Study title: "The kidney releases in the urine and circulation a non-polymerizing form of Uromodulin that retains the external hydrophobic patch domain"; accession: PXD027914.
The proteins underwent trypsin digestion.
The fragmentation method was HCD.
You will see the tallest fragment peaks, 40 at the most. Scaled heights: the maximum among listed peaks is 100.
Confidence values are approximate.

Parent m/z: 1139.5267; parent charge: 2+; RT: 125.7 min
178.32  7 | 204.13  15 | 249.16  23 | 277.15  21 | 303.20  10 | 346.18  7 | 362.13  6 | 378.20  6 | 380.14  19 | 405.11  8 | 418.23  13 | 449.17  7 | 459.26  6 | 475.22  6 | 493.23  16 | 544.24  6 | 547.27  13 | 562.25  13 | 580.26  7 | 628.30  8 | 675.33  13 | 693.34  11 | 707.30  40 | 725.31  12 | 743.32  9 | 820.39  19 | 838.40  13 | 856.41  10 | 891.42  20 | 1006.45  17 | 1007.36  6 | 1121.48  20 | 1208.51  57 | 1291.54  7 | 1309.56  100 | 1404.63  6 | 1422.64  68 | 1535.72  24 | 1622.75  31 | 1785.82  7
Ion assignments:
ion	m/z
y2 +GK	204.13
y3 +V	303.20
y4 +D	418.23
y5 +E	547.27
y6 +C[Carbamidomethyl]	707.30
y7 +L	820.39
y8 +A	891.42
y9 +D	1006.45
y10 +D	1121.48
y11 +S	1208.51
y12 +T	1309.56
y13 +L	1422.64
y14 +L	1535.72
y15 +S	1622.75
y16 +Y	1785.82
b2 +LY	277.15
b3 +T	378.20
b4 +D	493.23
b6 +YS	743.32
b7 +L	856.41
y12-18	1291.54
y13-18	1404.63
b4-18	475.22
b6-18	725.31
b7-18	838.40
a2	249.16
int. YTD-18	362.13
int. YTD	380.14
int. C[Carbamidomethyl]ED	405.11
Candidates:
  LYTDYSLLTSDDALC[Carbamidomethyl]EDVGK [99%]
Monoisotopic mass: 2277.0359 Da
Explained intensity: 87%
Bonds covered: 17 of 19
Observed mass: 2277.039 Da